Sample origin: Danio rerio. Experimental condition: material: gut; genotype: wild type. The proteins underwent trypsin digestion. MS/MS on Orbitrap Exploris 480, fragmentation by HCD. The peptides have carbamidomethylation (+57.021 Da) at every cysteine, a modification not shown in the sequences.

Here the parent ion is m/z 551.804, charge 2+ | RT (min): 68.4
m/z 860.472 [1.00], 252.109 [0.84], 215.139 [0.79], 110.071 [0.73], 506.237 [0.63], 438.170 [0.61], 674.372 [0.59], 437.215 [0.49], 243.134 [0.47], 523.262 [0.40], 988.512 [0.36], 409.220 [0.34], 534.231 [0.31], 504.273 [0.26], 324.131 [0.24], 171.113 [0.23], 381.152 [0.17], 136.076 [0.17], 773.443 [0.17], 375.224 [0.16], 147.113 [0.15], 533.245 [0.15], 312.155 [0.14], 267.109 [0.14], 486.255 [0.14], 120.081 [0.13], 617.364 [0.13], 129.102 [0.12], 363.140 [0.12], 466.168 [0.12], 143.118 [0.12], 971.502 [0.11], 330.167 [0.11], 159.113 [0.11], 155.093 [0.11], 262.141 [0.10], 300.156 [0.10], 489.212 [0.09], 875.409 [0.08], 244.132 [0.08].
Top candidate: LESVGIELDK
Estimated probability: 0.99
PTMs: none; Molecular formula: C48H83N11O18; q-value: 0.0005; Protein match: Dihydrolipoyl dehydrogenase (dldh, Q803L1); Position in protein: 322-331; Precursor neutral mass: 1101.593 Da
Explained peaks:
129.102: y1-H2O
147.113: y1
215.139: a2
243.134: b2
244.132: y2-H2O
262.141: y2
300.156: GIE internal
312.155: b3-H2O
330.167: b3
375.224: y3
486.255: b5
504.273: y4
674.372: y6
773.443: y7
860.472: y8
971.502: y9-H2O